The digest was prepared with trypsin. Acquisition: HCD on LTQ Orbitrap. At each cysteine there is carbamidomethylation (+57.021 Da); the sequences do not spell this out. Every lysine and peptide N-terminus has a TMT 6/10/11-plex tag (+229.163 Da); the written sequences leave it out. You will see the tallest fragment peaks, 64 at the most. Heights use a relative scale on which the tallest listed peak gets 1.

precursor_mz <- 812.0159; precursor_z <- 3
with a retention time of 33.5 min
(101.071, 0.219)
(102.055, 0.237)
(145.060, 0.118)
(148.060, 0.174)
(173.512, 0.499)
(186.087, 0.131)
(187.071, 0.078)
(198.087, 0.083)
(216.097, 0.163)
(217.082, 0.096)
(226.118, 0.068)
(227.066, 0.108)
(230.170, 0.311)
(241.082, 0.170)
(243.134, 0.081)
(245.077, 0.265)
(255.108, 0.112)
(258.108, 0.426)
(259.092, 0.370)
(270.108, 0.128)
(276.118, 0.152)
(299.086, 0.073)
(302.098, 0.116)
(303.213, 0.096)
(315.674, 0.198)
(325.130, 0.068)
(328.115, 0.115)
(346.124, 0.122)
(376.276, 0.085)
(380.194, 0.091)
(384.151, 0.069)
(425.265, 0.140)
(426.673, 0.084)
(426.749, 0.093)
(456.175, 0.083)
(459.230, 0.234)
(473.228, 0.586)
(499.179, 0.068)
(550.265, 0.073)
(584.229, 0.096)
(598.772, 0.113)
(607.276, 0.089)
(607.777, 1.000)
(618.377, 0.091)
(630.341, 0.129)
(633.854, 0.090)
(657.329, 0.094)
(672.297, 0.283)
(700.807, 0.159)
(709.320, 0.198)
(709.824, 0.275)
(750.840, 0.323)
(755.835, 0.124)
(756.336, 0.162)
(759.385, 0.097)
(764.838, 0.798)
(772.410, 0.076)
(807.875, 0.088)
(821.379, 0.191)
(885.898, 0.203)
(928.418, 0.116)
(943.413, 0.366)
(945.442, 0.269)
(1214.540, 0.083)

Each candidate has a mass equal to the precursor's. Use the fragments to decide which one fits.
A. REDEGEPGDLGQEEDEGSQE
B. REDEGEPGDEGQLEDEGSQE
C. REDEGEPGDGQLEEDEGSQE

Candidate B.

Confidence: 0.99
Annotated peaks:
607.78 b9++
764.84 b12++
473.23 b6++
258.11 y2-H2O
259.09 y2-NH3
943.41 b15++
230.17 intact tag
672.30 b10++
945.44 b6
245.08 int(ED)
102.06 E immonium
101.07 Q immonium
885.90 b14++
315.67 b3++
821.38 b13++
148.06 y1
216.10 int(SQ)
756.34 b12-H2O++ M+1
700.81 b11++
276.12 y2
186.09 int(GQ)
630.34 b3
270.11 int(PGD)
755.84 b12-H2O++
346.12 y3-NH3
145.06 int(GS)
928.42 b6-NH3
302.10 int(DEG)
598.77 b9-H2O++
227.07 int(ED-H2O)
759.39 b4
217.08 int(ED-CO)
584.23 int(PGDEGQ)
380.19 b4++
198.09 int(SQ-H2O)
1214.54 b9
243.13 int(LE)
187.07 int(EG)
550.27 b8++